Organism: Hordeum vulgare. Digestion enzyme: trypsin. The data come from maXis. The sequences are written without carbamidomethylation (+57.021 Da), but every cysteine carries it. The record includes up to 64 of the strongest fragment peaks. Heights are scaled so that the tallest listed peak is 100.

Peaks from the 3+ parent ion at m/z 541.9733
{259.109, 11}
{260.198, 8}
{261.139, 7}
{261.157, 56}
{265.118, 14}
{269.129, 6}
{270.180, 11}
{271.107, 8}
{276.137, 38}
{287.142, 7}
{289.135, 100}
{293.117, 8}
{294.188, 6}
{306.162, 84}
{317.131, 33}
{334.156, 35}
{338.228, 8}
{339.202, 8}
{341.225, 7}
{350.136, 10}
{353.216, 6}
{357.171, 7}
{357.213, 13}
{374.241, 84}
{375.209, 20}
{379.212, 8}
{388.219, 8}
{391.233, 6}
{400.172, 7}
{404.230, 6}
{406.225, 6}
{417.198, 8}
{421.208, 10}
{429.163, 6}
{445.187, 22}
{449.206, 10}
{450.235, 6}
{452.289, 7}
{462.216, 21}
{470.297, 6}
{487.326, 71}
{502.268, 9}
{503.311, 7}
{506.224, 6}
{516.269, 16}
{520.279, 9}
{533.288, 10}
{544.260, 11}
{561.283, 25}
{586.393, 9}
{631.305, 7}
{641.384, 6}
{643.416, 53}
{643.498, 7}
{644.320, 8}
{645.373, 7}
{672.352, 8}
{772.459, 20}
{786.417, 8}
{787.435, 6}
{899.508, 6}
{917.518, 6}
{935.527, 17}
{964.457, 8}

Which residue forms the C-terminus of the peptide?
K (lysine).

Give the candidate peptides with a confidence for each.
WFQVKYEGVILNK [99%]

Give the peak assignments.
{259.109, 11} ?
{260.198, 8} ?
{261.139, 7} ?
{261.157, 56} y2
{265.118, 14} ?
{269.129, 6} ?
{270.180, 11} internal GVI
{271.107, 8} ?
{276.137, 38} internal FQ
{287.142, 7} ?
{289.135, 100} ?
{293.117, 8} ?
{294.188, 6} ?
{306.162, 84} a2
{317.131, 33} ?
{334.156, 35} b2
{338.228, 8} ?
{339.202, 8} ?
{341.225, 7} ?
{350.136, 10} internal YEG
{353.216, 6} ?
{357.171, 7} ?
{357.213, 13} y3-NH3
{374.241, 84} y3
{375.209, 20} ?
{379.212, 8} ?
{388.219, 8} ?
{391.233, 6} internal VKY
{400.172, 7} ?
{404.230, 6} ?
{406.225, 6} ?
{417.198, 8} ?
{421.208, 10} internal KYE
{429.163, 6} ?
{445.187, 22} b3-NH3
{449.206, 10} internal YEGV
{450.235, 6} ?
{452.289, 7} ?
{462.216, 21} b3
{470.297, 6} y4-NH3
{487.326, 71} y4
{502.268, 9} ?
{503.311, 7} ?
{506.224, 6} ?
{516.269, 16} ?
{520.279, 9} internal VKYE
{533.288, 10} a4
{544.260, 11} b4-NH3
{561.283, 25} b4
{586.393, 9} y5
{631.305, 7} ?
{641.384, 6} ?
{643.416, 53} y6
{643.498, 7} ?
{644.320, 8} ?
{645.373, 7} ?
{672.352, 8} b5-NH3
{772.459, 20} y7
{786.417, 8} ?
{787.435, 6} ?
{899.508, 6} ?
{917.518, 6} y8-H2O
{935.527, 17} y8
{964.457, 8} b7-NH3